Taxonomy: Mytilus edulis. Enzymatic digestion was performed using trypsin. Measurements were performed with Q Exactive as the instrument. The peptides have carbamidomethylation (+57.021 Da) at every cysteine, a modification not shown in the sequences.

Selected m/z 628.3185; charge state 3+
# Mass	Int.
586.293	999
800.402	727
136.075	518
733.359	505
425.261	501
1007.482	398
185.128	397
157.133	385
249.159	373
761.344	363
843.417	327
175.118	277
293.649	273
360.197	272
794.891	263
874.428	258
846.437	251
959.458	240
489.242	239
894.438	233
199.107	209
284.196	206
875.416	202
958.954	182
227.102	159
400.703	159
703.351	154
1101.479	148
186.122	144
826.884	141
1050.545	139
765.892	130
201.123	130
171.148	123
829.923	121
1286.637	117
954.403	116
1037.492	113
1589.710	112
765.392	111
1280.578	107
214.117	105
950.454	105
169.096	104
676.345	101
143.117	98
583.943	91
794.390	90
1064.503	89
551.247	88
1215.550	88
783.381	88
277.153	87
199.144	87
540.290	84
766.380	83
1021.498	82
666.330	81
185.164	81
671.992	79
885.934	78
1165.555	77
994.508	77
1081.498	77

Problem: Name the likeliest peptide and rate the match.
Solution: YLPTKDDGFIFPEGAGR - very high, 99%

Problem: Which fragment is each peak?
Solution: 136.075 (immonium Y), 175.118 (y1), 249.159 (a2), 277.153 (b2), 293.649 (y6++), 360.197 (y4), 489.242 (y5), 586.293 (y6), 733.359 (y7), 794.891 (y15-H2O++), 846.437 (y8), 1037.492 (b9), 1050.545 (y10), 1165.555 (y11), 1280.578 (y12)

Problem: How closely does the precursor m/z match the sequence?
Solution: Theoretical m/z 628.3160; mass error +4.0 ppm.

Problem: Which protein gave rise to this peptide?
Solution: TIM23 (MEDL_54988, A0A8S3UGZ5), residues 44 to 60.